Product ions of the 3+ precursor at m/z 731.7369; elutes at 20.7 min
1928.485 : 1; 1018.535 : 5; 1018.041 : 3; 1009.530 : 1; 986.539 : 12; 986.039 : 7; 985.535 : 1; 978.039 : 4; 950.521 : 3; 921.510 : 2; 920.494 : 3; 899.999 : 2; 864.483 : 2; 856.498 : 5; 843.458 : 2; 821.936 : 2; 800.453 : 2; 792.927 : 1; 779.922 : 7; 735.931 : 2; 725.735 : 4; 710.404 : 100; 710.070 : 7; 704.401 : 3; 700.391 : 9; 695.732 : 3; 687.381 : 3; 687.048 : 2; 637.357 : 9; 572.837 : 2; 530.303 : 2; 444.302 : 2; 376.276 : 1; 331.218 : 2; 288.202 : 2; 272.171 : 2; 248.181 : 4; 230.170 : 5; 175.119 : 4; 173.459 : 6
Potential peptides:
1. (tmt)-TITM(ox)LDEQK(tmt)EQLNR (fairly high)
Modified residues: a TMT 6/10/11-plex tag on the N-terminus, oxidation on M4 and a TMT 6/10/11-plex tag on K9
Elemental formula: C87[13C]8H163N23[15N]2O31S
Calculated monoisotopic mass: 2192.1877 Da
Precursor mass error: +0.6 ppm
Share of listed intensity explained: 58%
Backbone bonds with an ion: 6 of 13
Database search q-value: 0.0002
Protein: Synaptosomal-associated protein 23 (SNAP23, O00161)
Observed mass: 2192.189 Da
Residues whose order the peaks leave open: T3-D6, Q8-E10, Q11-N13
Peak identities: 175.119 (y1) | 230.170 (intact tag) | 331.218 (b1) | 444.302 (b2) | 530.303 (y4) | 572.837 (y7(2+)) | 637.357 (y8(2+)) | 710.404 (prec-CH4SO(3+)) | 725.735 (prec-H2O(3+)) | 856.498 (b6-CH4SO) | 920.494 (b6) | 985.535 (b7-CH4SO)

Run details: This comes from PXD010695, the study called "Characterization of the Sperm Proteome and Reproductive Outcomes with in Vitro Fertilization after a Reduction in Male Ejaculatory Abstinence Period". The sample derives from Homo sapiens. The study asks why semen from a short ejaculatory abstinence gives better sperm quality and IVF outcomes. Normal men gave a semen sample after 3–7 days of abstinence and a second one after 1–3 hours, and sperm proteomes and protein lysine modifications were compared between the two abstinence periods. The protease here was trypsin. Spectra were recorded on Orbitrap Fusion using HCD fragmentation.